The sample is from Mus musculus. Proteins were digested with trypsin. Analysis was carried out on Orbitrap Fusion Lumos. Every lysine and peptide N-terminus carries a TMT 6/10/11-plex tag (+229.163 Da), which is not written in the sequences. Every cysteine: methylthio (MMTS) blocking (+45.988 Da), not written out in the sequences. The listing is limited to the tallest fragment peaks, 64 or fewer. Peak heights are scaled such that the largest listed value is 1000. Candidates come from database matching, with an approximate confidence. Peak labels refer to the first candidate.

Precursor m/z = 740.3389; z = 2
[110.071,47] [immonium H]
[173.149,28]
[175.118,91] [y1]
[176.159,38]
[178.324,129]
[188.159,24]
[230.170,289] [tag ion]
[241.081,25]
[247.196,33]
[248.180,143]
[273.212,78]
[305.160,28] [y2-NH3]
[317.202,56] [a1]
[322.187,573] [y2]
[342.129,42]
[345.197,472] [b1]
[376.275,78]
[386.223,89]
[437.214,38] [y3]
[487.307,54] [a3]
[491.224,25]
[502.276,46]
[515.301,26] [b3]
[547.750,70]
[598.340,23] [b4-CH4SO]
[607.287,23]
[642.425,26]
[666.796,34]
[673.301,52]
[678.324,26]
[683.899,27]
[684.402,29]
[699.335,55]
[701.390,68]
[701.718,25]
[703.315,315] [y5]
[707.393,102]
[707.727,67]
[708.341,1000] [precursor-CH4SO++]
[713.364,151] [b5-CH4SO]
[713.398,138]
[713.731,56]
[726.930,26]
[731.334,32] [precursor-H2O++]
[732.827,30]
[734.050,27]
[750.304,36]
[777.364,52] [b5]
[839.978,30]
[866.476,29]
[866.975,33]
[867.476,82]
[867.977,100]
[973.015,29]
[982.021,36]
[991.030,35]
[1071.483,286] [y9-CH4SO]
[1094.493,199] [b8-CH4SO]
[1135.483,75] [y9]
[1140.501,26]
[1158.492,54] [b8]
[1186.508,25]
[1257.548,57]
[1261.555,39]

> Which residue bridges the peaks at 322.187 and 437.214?
The two peaks differ by 115.027; this matches aspartate (D), residue mass 115.027.

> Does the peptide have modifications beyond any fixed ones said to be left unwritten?
Yes. Reportable: deamidation on N1 and oxidation on M4.

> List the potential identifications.
1) N(deam)GLM(ox)DHEDFR - 0.99

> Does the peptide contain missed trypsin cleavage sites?
The peptide contains none.

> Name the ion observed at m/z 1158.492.
mz=1158.492; ion=b8; description=the first 8 residues (NGLMDHED), charge 1+

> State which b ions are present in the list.
b1, b3, b5 and b8.

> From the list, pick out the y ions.
y1, y2, y3, y5 and y9.